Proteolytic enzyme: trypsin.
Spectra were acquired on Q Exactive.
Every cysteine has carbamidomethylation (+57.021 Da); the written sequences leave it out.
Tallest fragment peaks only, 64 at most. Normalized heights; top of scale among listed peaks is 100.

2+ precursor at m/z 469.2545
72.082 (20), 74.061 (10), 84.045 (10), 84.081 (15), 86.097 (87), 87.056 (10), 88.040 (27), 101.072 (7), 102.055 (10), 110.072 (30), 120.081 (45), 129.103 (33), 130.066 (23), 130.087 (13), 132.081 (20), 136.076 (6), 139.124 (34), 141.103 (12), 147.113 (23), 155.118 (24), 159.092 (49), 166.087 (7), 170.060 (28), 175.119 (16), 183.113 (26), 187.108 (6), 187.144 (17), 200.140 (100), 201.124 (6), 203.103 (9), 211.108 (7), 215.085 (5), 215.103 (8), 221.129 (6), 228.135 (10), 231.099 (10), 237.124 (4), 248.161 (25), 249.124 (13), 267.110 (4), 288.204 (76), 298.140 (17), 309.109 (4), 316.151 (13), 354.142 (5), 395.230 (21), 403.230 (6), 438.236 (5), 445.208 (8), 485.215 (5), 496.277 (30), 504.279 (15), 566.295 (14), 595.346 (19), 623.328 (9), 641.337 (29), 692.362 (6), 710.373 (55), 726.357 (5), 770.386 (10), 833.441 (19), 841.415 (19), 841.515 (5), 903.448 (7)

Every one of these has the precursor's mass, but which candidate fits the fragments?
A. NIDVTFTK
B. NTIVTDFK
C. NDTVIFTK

A.

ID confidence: firm
Interpreted peaks: 147.113 y1; 248.161 y2; 395.230 y3; 496.277 y4; 595.346 y5; 710.373 y6; 228.135 b2; 129.103 y1-H2O; 130.087 y1-NH3; 692.362 y6-H2O; 403.230 y7-H2O^2+; 211.108 b2-NH3; 87.056 a1; 200.140 a2; 298.140 internal DVT-H2O; 316.151 internal DVT; 72.082 immonium V; 74.061 immonium T; 84.081 immonium K-NH3; 86.097 immonium L/I; 88.040 immonium D; 120.081 immonium F